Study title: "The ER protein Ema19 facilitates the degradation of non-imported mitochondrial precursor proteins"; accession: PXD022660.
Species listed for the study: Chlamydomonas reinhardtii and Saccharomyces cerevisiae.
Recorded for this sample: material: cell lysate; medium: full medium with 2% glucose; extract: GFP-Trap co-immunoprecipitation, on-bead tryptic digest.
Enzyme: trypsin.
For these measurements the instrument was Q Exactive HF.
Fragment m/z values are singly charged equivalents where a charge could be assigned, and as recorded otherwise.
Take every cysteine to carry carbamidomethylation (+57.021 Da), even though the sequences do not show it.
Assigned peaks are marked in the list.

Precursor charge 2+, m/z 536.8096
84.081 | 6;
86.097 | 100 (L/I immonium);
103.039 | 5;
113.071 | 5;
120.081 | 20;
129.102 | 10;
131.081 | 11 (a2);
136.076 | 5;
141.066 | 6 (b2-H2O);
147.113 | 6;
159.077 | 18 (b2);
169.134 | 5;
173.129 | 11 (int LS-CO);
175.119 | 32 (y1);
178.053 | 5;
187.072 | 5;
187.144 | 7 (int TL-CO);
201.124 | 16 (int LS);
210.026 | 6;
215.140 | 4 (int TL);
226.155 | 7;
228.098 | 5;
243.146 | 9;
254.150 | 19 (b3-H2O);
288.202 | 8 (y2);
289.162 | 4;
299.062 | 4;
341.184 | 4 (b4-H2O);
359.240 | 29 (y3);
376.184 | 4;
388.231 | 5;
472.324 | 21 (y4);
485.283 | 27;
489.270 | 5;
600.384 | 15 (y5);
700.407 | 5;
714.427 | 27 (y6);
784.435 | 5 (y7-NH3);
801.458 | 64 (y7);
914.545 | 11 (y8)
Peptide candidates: {"GTLSNQIAIR": "99%"}
PTMs: none
Chemical formula: C45H81N15O15
Theoretical neutral mass: 1071.6037 Da
Backbone bonds with an ion: 8 of 9
From protein: Low specificity L-threonine aldolase (GLY1, P37303)
Location: 71-80
Taxon: Saccharomyces cerevisiae
Precursor neutral mass: 1071.605 Da
Residues whose order the peaks leave open: G1-T2